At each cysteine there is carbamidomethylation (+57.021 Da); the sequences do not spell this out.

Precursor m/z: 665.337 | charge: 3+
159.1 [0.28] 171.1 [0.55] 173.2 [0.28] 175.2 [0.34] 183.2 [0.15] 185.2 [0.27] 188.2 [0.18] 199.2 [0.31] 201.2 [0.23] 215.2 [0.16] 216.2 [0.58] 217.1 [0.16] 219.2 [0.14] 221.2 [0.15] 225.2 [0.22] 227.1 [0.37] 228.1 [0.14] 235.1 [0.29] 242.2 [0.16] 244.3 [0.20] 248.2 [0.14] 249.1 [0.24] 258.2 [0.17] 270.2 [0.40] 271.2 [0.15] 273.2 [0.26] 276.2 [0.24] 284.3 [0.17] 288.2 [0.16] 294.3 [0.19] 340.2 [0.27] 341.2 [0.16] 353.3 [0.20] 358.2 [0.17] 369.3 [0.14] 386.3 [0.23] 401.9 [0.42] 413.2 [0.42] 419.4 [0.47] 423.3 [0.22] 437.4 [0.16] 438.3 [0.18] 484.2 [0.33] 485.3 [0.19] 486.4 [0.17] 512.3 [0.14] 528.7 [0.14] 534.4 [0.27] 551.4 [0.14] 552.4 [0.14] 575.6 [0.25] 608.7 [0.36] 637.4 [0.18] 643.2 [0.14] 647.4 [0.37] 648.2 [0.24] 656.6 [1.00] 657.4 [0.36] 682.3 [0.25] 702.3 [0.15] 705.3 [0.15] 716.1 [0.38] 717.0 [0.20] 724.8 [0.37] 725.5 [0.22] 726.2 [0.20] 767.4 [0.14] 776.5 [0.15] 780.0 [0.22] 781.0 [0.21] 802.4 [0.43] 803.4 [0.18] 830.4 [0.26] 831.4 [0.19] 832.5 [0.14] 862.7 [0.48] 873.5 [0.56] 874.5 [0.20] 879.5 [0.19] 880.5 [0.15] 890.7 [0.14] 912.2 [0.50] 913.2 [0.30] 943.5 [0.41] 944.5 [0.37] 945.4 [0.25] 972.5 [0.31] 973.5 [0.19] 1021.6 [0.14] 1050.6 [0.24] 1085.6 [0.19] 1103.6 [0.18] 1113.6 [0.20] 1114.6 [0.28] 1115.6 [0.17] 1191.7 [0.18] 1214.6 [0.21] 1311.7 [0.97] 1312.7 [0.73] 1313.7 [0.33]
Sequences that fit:
- GIVFQHPEIVAHMDLMR via the M+1 peak (highly likely)
Formula: C89H141N25O23S2
Explained intensity: 40%
Bond coverage: 12 of 16
Source protein: Laminin subunit alpha-2 (LAMA2, P24043)
Measured neutral mass: 1992.989 Da (M+1 peak)
Order taken from the database: G1-I2, F4-Q5, H12-M13, L15-M16
Annotation: 656.6 (y11++), 1311.7 (y11), 1312.7 (y11 13C), 873.5 (y7), 171.1 (b2), 912.2 (y15++), 862.7 (y14++), 419.4 (y3), 802.4 (y6), 401.9 (y6++), 270.2 (b3), 724.8 (y12++), 647.4 (y5-H2O or y11-H2O++), 608.7 (y15+++), 175.2 (y1), 972.5 (y8), 534.4 (y4), 682.3 (b6), 1214.6 (y10), 874.5 (y7 13C), 973.5 (y8 13C), 1085.6 (y9), 1191.7 (b11), 803.4 (y6 13C), 437.4 (y7++), 242.2 (a3), 288.2 (y2-H2O), 1021.6 (b9)

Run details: Species: Homo sapiens. Sample conditions: material: skeletal muscle biopsy; clinical group: healthy (no neuromuscular disorder); extract: whole tissue protein lysate, tryptic digest. enzyme=trypsin. Acquisition: HCD on Orbitrap Fusion Lumos. Fragments were measured at unit resolution, so match them within 0.5 m/z.